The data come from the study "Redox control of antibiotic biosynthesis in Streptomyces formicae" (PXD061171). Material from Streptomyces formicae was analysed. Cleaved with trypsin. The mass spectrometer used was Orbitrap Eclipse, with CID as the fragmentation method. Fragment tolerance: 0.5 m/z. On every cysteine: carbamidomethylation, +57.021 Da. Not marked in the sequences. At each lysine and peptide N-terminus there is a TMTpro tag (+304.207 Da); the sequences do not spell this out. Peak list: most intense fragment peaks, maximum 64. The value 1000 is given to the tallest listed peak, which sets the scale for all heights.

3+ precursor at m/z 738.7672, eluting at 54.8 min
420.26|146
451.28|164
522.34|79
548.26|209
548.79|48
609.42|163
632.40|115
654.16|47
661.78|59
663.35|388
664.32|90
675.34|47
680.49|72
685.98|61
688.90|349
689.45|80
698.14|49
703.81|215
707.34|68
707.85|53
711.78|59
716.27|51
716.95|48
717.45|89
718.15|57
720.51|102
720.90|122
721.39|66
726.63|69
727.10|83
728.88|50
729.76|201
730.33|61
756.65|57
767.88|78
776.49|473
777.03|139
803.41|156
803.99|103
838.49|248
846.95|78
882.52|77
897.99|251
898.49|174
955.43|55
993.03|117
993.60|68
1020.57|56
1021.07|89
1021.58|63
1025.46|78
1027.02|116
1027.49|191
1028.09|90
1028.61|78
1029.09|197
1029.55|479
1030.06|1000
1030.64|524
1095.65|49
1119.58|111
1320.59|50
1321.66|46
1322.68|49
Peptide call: DAGDKPALTGASAK
Estimated probability: 99%
Modifications: only the fixed ones
Chemical formula: C78[13C]21H167N19[15N]6O30
Calculated mass: 2213.2837 Da
Error: -1.8 ppm
Intensity explained: 37%
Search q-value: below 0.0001
Protein match: Putative secreted protease (KY5_3060c, A0A291Q939)
Organism: Streptomyces formicae
Neutral mass: 2213.280 Da
Assigned peaks: 451.28 -> y1, 522.34 -> y2, 609.42 -> y3, 680.49 -> y4, 838.49 -> y6, 1119.58 -> y9, 776.49 -> y10 2+, 897.99 -> y13 2+, 420.26 -> b1, 548.26 -> b3, 663.35 -> b4, 1095.65 -> b5, 632.40 -> b7 2+, 688.90 -> b8 2+, 803.41 -> b11 2+, 846.95 -> b12 2+, 882.52 -> b13 2+, 720.51 -> y5-NH3, 664.32 -> b4 M+1